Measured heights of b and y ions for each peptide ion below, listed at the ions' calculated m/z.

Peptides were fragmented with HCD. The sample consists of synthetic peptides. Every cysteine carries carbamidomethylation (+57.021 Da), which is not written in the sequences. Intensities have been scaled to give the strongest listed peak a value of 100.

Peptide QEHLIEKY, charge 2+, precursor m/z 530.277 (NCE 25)
- 182.081 | 100 (y1)
- 258.108 | 7 (b2)
- 310.176 | 26 (y2)
- 395.167 | 6 (b3)
- 401.727 | 13 (y6++)
- 439.740 | 6 (b7++)
- 508.251 | 11 (b4)
- 552.303 | 8 (y4)
- 621.336 | 12 (b5)
- 665.387 | 6 (y5)
- 750.378 | 26 (b6)
- 802.446 | 16 (y6)

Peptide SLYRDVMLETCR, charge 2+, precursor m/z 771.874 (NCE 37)
- 175.119 | 100 (y1)
- 201.123 | 47 (b2)
- 335.150 | 15 (y2)
- 364.187 | 7 (b3)
- 436.197 | 56 (y3)
- 520.288 | 21 (b4)
- 565.240 | 20 (y4)
- 590.284 | 15 (y9++)
- 635.315 | 37 (b5)
- 671.816 | 10 (y10++)
- 678.324 | 41 (y5)
- 734.383 | 14 (b6)
- 809.364 | 61 (y6)
- 865.424 | 55 (b7)
- 908.433 | 72 (y7)
- 978.508 | 36 (b8)
- 1023.460 | 81 (y8)
- 1107.550 | 70 (b9)
- 1208.598 | 10 (b10)
- 1368.629 | 7 (b11)

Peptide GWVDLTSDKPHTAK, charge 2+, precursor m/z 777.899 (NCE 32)
- 147.113 | 5 (y1)
- 218.150 | 7 (y2)
- 244.108 | 100 (b2)
- 319.198 | 9 (y3)
- 343.176 | 9 (b3)
- 442.235 | 1 (y8++)
- 456.257 | 5 (y4)
- 458.203 | 13 (b4)
- 492.759 | 4 (y9++)
- 549.301 | 6 (y10++)
- 553.309 | 31 (y5)
- 571.287 | 5 (b5)
- 606.815 | 8 (y11++)
- 618.804 | 1 (b11++)
- 656.349 | 10 (y12++)
- 669.328 | 2 (b12++)
- 672.335 | 2 (b6)
- 681.404 | 16 (y6)
- 704.846 | 1 (b13++)
- 759.367 | 1 (b7)
- 796.431 | 5 (y7)
- 874.394 | 1 (b8)
- 883.463 | 17 (y8)
- 984.511 | 27 (y9)
- 1002.489 | 1 (b9)
- 1097.595 | 9 (y10)
- 1212.622 | 21 (y11)
- 1236.601 | 2 (b11)
- 1311.690 | 7 (y12)
- 1337.648 | 1 (b12)

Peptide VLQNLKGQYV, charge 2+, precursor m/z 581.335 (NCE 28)
- 118.086 | 34 (y1)
- 213.160 | 73 (b2)
- 281.150 | 76 (y2)
- 341.218 | 22 (b3)
- 455.261 | 14 (b4)
- 475.259 | 26 (y8++)
- 522.795 | 6 (b9++)
- 531.801 | 10 (y9++)
- 568.345 | 14 (b5)
- 594.325 | 49 (y5)
- 707.409 | 37 (y6)
- 753.462 | 9 (b7)
- 821.452 | 97 (y7)
- 881.520 | 76 (b8)
- 949.510 | 100 (y8)
- 1044.584 | 23 (b9)
- 1062.594 | 17 (y9)

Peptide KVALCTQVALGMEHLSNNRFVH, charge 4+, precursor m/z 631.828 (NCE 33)
- 156.077 | 100 (y1)
- 228.171 | 5 (b2)
- 255.145 | 8 (y2)
- 286.665 | 4 (b5++)
- 299.208 | 9 (b3)
- 337.189 | 5 (b6++)
- 375.197 | 2 (y9+++)
- 393.704 | 1 (y6++)
- 401.218 | 10 (b7++)
- 402.214 | 4 (y3)
- 412.292 | 18 (b4)
- 418.211 | 2 (y10+++)
- 437.220 | 2 (y7++)
- 450.752 | 7 (b8++)
- 461.891 | 3 (y11+++)
- 480.898 | 11 (y12+++)
- 486.271 | 2 (b9++)
- 493.762 | 6 (y8++)
- 518.593 | 10 (y13+++)
- 542.272 | 4 (y14+++)
- 558.315 | 3 (y4)
- 562.291 | 28 (y9++)
- 572.323 | 18 (b5)
- 618.318 | 4 (b17+++)
- 626.813 | 12 (y10++)
- 672.358 | 6 (y5)
- 673.370 | 14 (b6)
- 692.333 | 9 (y11++)
- 701.365 | 1 (b13++)
- 708.366 | 1 (b19+++)
- 720.844 | 60 (y12++)
- 757.389 | 1 (b20+++)
- 766.381 | 1 (y20+++)
- 777.386 | 38 (y13++)
- 786.401 | 7 (y6)
- 801.429 | 36 (b7)
- 812.904 | 47 (y14++)
- 826.437 | 1 (b15++)
- 862.438 | 18 (y15++)
- 873.433 | 28 (y7)
- 900.497 | 11 (b8)
- 926.468 | 3 (y16++)
- 926.974 | 2 (b17++)
- 971.534 | 10 (b9)
- 976.992 | 2 (y17++)
- 986.517 | 15 (y8)
- 1057.007 | 1 (y18++)
- 1123.576 | 6 (y9)
- 1252.618 | 2 (y10)
- 1440.680 | 1 (y12)

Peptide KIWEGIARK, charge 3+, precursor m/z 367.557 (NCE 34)
- 147.113 | 6 (y1)
- 187.629 | 4 (y3++)
- 214.636 | 1 (b3++)
- 242.186 | 5 (b2)
- 244.171 | 6 (y4++)
- 272.682 | 6 (y5++)
- 279.158 | 1 (b4++)
- 303.214 | 9 (y2)
- 337.203 | 1 (y6++)
- 374.251 | 100 (y3)
- 428.266 | 6 (b3)
- 430.243 | 4 (y7++)
- 477.780 | 1 (b8++)
- 486.785 | 1 (y8++)
- 487.335 | 14 (y4)
- 544.357 | 42 (y5)
- 557.308 | 2 (b4)
- 614.330 | 3 (b5)
- 673.399 | 24 (y6)
- 859.478 | 8 (y7)

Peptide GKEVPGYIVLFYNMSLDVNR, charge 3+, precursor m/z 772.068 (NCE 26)
- 175.119 | 13 (y1)
- 186.124 | 3 (b2)
- 289.162 | 13 (y2)
- 315.166 | 3 (b3)
- 388.230 | 15 (y3)
- 414.235 | 32 (b4)
- 422.732 | 12 (b8++)
- 472.266 | 18 (b9++)
- 474.732 | 3 (y8++)
- 503.257 | 34 (y4)
- 528.808 | 12 (b10++)
- 556.264 | 8 (y9++)
- 602.342 | 12 (b11++)
- 616.341 | 36 (y5)
- 629.798 | 6 (y10++)
- 683.874 | 7 (b12++)
- 686.340 | 7 (y11++)
- 703.373 | 100 (y6)
- 731.372 | 17 (b7)
- 735.874 | 3 (y12++)
- 740.895 | 18 (b13++)
- 806.416 | 9 (b14++)
- 834.414 | 41 (y7)
- 844.456 | 30 (b8)
- 906.474 | 4 (b16++)
- 943.525 | 38 (b9)
- 948.457 | 63 (y8)
- 950.985 | 12 (y16++)
- 1056.609 | 31 (b10)
- 1111.520 | 41 (y9)
- 1203.677 | 23 (b11)
- 1258.589 | 23 (y10)
- 1366.741 | 3 (b12)
- 1371.673 | 9 (y11)

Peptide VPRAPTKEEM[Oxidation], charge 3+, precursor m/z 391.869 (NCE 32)
- 166.053 | 25 (y1)
- 295.096 | 4 (y2)
- 424.138 | 2 (y3)
- 424.267 | 4 (b4)
- 440.256 | 2 (b8++)
- 489.240 | 5 (y8++)
- 537.766 | 100 (y9++)
- 552.233 | 4 (y4)
- 653.281 | 3 (y5)
- 750.334 | 3 (y6)
- 821.371 | 4 (y7)

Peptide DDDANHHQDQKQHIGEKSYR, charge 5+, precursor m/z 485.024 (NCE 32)
- 175.119 | 15 (y1)
- 231.061 | 57 (b2)
- 277.158 | 17 (y4++)
- 338.182 | 21 (y2)
- 370.190 | 35 (y6++)
- 425.214 | 61 (y3)
- 426.732 | 40 (y7++)
- 458.581 | 21 (y11+++)
- 495.262 | 57 (y8++)
- 585.296 | 29 (y14+++)
- 630.982 | 23 (y15+++)
- 668.996 | 21 (y16+++)
- 739.373 | 100 (y6)
- 852.457 | 26 (y7)

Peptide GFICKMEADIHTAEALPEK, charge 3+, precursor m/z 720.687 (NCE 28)
- 147.113 | 32 (y1)
- 187.108 | 1 (y3++)
- 205.097 | 18 (b2)
- 276.155 | 7 (y2)
- 318.181 | 18 (b3)
- 373.208 | 100 (y3)
- 478.212 | 10 (b4)
- 486.292 | 9 (y4)
- 498.261 | 44 (y9++)
- 554.803 | 79 (y10++)
- 557.329 | 9 (y5)
- 606.307 | 6 (b5)
- 612.317 | 3 (y11++)
- 647.836 | 9 (y12++)
- 651.802 | 31 (b11++)
- 686.372 | 10 (y6)
- 702.326 | 28 (b12++)
- 712.357 | 21 (y13++)
- 737.347 | 10 (b6)
- 737.844 | 2 (b13++)
- 757.409 | 30 (y7)
- 777.877 | 22 (y14++)
- 802.366 | 18 (b14++)
- 837.884 | 40 (b15++)
- 841.925 | 28 (y15++)
- 858.457 | 59 (y8)
- 866.390 | 7 (b7)
- 894.426 | 23 (b16++)
- 921.940 | 28 (y16++)
- 942.953 | 2 (b17++)
- 978.482 | 9 (y17++)
- 995.516 | 14 (y9)
- 1007.474 | 7 (b18++)
- 1052.454 | 45 (b9)
- 1165.538 | 19 (b10)